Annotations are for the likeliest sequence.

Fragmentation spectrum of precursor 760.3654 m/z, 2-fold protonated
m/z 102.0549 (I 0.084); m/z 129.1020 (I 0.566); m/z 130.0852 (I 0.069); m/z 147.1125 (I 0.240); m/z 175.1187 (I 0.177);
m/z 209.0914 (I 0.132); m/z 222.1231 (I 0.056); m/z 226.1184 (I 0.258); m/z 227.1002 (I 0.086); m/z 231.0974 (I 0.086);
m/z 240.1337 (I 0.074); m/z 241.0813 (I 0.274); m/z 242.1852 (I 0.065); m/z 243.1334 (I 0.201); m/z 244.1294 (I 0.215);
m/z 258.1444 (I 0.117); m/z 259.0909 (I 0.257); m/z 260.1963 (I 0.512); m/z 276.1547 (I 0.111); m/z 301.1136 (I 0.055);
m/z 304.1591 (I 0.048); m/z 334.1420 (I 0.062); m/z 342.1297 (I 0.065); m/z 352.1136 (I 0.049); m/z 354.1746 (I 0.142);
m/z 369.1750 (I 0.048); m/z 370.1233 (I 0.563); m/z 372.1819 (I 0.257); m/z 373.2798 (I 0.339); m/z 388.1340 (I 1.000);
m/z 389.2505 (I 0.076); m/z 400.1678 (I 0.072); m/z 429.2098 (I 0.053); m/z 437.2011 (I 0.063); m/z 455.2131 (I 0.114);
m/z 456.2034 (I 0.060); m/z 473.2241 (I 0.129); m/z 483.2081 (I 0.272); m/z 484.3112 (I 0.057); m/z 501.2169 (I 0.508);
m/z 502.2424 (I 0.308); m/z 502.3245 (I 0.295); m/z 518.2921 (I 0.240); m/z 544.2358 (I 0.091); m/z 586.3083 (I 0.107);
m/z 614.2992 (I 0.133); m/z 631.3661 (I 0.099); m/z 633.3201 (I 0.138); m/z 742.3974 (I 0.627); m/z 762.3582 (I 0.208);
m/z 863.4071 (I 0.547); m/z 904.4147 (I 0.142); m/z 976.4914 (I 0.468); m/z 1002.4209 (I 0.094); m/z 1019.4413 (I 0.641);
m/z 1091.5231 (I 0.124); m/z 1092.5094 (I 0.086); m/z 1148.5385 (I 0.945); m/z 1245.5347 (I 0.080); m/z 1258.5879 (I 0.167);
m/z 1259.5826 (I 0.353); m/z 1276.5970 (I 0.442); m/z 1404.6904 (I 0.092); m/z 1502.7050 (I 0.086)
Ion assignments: [(175.1187, "y1"), (389.2505, "y3"), (518.2921, "y4"), (633.3201, "y5"), (762.3582, "y6"), (863.4071, "y7"), (976.4914, "y8"), (1091.5231, "y9"), (1148.5385, "y10"), (1276.5970, "y11"), (1404.6904, "y12"), (244.1294, "b2"), (372.1819, "b3"), (429.2098, "b4"), (544.2358, "b5"), (1002.4209, "b9"), (1258.5879, "y11-H2O"), (1259.5826, "y11-NH3"), (226.1184, "b2-H2O"), (227.1002, "b2-NH3"), (354.1746, "b3-H2O"), (301.1136, "int(QGD)"), (102.0549, "imm E")]
Proposed peptides:
1) DKQGDITEDETIR (0.99)
Modified residues: none | Chemical formula: C61H102N18O27 | Theoretical neutral mass: 1518.7162 Da | Mass error: +0.0 ppm | Bonds covered: 11 of 12 | Measured neutral mass: 1518.716 Da

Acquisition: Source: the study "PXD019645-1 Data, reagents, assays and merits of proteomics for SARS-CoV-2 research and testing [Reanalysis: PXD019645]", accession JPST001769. Cleavage enzyme: trypsin. Spectrometer: Orbitrap Fusion Lumos.